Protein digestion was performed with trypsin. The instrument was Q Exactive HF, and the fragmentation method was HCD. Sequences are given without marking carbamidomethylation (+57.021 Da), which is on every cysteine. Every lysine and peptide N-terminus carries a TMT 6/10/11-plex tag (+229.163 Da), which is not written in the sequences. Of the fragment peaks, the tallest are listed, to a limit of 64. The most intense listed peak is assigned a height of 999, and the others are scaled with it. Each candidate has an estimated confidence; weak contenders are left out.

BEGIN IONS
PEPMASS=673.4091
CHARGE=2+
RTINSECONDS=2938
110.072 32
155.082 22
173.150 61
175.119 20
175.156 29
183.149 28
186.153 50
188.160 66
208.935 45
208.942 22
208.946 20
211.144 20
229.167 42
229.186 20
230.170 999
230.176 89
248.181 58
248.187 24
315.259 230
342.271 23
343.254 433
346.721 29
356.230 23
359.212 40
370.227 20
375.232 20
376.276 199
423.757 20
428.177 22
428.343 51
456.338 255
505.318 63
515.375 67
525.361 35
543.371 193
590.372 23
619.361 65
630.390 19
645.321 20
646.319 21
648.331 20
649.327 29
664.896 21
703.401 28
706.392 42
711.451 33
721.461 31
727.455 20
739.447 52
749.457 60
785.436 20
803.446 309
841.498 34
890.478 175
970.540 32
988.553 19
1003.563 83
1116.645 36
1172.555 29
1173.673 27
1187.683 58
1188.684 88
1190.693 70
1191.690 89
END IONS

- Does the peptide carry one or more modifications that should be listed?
  Nope.

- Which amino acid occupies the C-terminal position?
  K = lysine.

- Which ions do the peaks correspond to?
  376.276,y1
505.318,y2
619.361,y3
706.392,y4
803.446,y5
890.478,y6
1003.563,y7
343.254,b1
456.338,b2
543.371,b3
727.455,b5
841.498,b6
970.540,b7
785.436,y5-H2O
525.361,b3-H2O
315.259,a1
428.343,a2
515.375,a3
664.896,precursor-NH3^2
428.177,internal PSNE
230.170,tag ion

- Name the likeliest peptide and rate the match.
  - LLSPSNEK (prob. 99%)

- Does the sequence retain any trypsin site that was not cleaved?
  The peptide contains none.

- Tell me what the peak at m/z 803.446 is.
  Peak at m/z 803.446, assigned y5: the last 5 residues (PSNEK), charge 1+.

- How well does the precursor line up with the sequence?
  Theoretical m/z = 673.4082, thus error = +1.3 ppm.

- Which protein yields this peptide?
  Ubiquitin carboxyl-terminal hydrolase 10 (USP10, Q14694), residues 545 to 552.